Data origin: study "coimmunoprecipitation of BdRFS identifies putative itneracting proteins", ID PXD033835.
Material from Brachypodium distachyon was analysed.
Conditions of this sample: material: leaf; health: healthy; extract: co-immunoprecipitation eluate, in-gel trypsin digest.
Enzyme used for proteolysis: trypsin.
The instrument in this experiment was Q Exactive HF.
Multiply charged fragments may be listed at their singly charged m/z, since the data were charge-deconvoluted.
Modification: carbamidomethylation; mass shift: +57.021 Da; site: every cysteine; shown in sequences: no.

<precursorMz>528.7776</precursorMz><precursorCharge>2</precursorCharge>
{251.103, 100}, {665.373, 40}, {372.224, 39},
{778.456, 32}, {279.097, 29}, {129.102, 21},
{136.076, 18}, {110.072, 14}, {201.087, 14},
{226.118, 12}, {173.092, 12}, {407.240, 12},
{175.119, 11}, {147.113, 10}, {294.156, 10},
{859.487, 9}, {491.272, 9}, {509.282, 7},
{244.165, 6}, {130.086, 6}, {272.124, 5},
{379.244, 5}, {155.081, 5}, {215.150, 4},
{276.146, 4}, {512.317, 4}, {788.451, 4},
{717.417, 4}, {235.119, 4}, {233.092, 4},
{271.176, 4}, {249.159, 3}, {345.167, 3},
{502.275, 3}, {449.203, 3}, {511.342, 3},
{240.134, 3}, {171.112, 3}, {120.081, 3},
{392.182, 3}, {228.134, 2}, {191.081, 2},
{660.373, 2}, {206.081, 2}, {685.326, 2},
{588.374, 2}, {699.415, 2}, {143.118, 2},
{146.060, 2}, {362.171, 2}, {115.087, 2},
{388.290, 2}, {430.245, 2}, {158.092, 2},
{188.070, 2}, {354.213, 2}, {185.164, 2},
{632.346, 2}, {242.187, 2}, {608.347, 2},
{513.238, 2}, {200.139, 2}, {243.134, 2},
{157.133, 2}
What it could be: {"DYLGVHPQK": 0.99}
Modifications: none
Theoretical neutral mass: 1055.5400 Da
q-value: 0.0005
Species: Brachypodium distachyon
Observed mass: 1055.541 Da
Order not shown by the fragments: D1-Y2, P7-Q8
Interpreted peaks:
imm H	110.072
y1-H2O	129.102
y1-NH3	130.086
imm Y	136.076
LG-CO internal	143.118
y1	147.113
LG internal	171.112
PQ internal	226.118
HP internal	235.119
a2	251.103
b2	279.097
GVH internal	294.156
y3-H2O	354.213
y3	372.224
b3	392.182
LGVH internal	407.240
b4	449.203
y4-H2O	491.272
y4	509.282
y5	608.347
y6	665.373
b6	685.326
y7	778.456